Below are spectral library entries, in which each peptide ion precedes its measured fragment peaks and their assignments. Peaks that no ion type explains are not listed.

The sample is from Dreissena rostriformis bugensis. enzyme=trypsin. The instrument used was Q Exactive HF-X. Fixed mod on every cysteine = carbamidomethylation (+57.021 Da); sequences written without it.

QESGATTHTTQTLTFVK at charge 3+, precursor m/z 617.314
101.071 392 a1
102.055 175 imm(E)
110.071 814 imm(H)
120.081 880 imm(F)
129.102 999 y1-H2O
130.086 541 y1-NH3
147.113 821 y1
230.114 353 a2
240.098 339 b2-H2O
241.081 377 b2-NH3
246.181 325 y2
258.108 237 b2
328.114 161 b3-NH3
385.136 258 b4-NH3
393.249 224 y3
494.298 289 y4
588.322 218 y10²⁺
611.308 170 p-H2O³⁺
613.275 219 b12-H2O²⁺
937.534 307 y8
1038.582 328 y9
Probability: 0.99

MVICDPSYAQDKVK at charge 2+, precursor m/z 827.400
104.053 117 imm(M)
129.102 230 y1-H2O
130.086 79 y1-NH3
133.042 80 imm(C(cam))
136.075 71 imm(Y)
147.112 166 y1
203.121 829 a2
231.116 931 b2
246.126 55 int. IC-CO
246.180 56 y2
274.120 173 int. IC
276.065 192 int. CD
344.200 139 b3
363.166 58 int. YAQ
374.274 80 y3
389.148 297 int. ICD
489.300 75 y4
518.279 174 y9²⁺
655.799 70 y11²⁺
662.275 112 int. PSYAQD
688.407 130 y6
712.342 78 y12²⁺
753.358 58 y13-NH3²⁺
851.449 97 y7
938.483 79 y8
1017.525 66 y9-H2O
1035.544 999 y9
1150.571 243 y10
1293.592 58 y11-NH3
1310.601 216 y11
1423.666 102 y12
Probability: 0.99